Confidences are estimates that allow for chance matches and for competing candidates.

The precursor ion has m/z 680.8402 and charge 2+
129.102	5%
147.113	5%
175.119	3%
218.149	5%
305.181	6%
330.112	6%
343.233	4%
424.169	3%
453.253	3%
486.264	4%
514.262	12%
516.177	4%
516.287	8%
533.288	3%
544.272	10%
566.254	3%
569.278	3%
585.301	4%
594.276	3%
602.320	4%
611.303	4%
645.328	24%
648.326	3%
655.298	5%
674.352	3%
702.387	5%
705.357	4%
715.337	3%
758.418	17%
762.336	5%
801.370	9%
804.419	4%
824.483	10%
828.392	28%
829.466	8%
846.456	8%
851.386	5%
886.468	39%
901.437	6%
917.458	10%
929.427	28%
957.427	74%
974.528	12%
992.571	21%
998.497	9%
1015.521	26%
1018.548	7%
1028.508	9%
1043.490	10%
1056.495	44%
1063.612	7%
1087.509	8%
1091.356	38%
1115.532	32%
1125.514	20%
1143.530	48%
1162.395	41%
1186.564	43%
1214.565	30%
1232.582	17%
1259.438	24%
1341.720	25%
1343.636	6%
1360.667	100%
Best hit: [Formyl]-ETQGLRDEVSAK (favoured)
Fragment assignments: y1-H2O = 129.102, y1 = 147.113, y2 = 218.149, y3 = 305.181, int LRDE = 514.262, y5 = 533.288, y11++ = 602.320, y6 = 648.326, y7 = 804.419, b7 = 828.392, a8 = 929.427, b8 = 957.427, y9 = 974.528, b9 = 1056.495, a10 = 1115.532, b10-H2O = 1125.514, b10 = 1143.530, a11 = 1186.564, b11 = 1214.565, parent = 1360.667

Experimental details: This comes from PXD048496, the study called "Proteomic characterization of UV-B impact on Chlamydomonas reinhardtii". The specimen is from Chlamydomonas reinhardtii. Proteins were digested with trypsin. MS used: Q Exactive HF.